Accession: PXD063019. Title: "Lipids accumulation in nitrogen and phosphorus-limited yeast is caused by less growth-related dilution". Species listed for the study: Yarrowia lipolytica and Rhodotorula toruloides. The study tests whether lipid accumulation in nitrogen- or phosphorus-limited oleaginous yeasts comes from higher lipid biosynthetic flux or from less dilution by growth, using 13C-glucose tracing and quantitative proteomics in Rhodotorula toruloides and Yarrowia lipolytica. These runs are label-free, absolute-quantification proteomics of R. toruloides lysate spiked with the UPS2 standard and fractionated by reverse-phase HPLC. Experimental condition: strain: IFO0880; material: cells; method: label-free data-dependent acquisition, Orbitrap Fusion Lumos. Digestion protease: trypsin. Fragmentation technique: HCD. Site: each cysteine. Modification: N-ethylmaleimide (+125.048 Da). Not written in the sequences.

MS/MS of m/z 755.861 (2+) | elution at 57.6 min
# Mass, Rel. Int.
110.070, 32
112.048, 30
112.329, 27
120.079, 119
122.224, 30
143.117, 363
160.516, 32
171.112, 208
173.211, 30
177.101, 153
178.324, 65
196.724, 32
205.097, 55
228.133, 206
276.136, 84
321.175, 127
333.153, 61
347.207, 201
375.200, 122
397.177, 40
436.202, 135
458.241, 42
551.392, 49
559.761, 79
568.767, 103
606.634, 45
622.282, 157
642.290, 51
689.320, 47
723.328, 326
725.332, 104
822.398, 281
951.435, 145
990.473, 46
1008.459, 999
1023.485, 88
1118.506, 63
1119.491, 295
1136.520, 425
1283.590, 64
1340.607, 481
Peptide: AVGFQGEVTWDSSK [99%]
Chemical formula: C67H99N17O23 | Theoretical neutral mass: 1509.7100 Da | Share of listed intensity explained: 89% | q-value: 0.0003 | Order not shown by the fragments: A1-V2, S12-K14
Fragment annotation:
120.079 imm F
143.117 a2
171.112 b2
177.101 int. GF-CO
205.097 int. GF
228.133 b3
276.136 int. FQ
321.175 y3
333.153 int. GFQ
347.207 a4
375.200 b4
436.202 y4
559.761 y10-H2O²⁺
568.767 y10²⁺
622.282 y5
642.290 y11²⁺
689.320 b7
723.328 y6
822.398 y7
951.435 y8
1008.459 y9
1118.506 y10-H2O
1119.491 y10-NH3
1136.520 y10
1283.590 y11
1340.607 y12